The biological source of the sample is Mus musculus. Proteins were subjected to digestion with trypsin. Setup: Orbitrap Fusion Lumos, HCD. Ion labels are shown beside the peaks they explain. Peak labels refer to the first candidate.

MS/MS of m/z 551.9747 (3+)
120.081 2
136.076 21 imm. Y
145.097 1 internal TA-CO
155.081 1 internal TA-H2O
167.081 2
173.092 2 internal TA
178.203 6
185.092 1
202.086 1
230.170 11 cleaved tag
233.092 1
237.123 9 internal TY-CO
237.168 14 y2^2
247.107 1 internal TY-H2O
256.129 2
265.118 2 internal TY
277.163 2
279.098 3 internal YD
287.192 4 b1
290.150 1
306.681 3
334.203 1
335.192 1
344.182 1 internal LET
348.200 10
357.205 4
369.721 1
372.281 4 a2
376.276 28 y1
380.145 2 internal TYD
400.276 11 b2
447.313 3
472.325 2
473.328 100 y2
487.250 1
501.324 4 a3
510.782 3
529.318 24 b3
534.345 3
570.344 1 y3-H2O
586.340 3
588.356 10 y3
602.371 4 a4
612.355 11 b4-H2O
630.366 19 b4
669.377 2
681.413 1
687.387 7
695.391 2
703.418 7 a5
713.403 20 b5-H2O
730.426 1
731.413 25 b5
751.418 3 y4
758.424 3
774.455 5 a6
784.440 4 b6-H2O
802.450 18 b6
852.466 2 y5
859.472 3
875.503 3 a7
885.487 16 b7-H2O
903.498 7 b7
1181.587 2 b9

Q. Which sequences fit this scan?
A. (tmt)-GLETTATYDPK(tmt)
Confidence in the match: 99%